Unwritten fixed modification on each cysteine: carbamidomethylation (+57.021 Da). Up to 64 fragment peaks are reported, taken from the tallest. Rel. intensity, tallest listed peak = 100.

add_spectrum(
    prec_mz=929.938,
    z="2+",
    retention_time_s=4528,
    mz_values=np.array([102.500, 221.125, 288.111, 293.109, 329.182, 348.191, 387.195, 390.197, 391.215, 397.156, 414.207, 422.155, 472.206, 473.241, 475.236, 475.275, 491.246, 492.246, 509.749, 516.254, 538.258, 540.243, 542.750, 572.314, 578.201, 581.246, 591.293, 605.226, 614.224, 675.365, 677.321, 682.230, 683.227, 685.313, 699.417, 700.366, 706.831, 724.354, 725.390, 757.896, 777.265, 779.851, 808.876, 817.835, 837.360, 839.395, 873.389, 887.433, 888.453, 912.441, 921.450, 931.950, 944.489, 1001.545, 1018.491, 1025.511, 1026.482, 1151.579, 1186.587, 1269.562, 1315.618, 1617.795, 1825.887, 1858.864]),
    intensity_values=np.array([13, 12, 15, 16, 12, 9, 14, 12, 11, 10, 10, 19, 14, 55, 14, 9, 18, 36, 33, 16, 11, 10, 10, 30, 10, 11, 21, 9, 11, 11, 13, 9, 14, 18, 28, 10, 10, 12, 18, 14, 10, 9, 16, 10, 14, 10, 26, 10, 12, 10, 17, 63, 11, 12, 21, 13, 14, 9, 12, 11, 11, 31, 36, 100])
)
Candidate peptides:
1. LEFTVGADADDYSSLQK, good, 90%
Mods: none
Cleavages seen: 7 of 16
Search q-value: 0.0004
From protein: Endoplasmic reticulum vesicle protein 25 (erv25, O13946)
Precursor neutral mass: 1857.861 Da
Ions assigned:
725.390 y6
1026.482 y9
1269.562 y12
808.876 y15(2+)
873.389 y16(2+)
390.197 b3
491.246 b4
473.241 b4-18
572.314 b5-18
700.366 b7-18
1858.864 precursor

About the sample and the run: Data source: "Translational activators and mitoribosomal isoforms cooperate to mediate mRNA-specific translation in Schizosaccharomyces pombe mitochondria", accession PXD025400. Organism: Schizosaccharomyces pombe 927. Sample conditions: material: mitochondria; extract: anti-cMyc immunoprecipitate. The protease here was trypsin. Spectra were acquired on timsTOF Pro.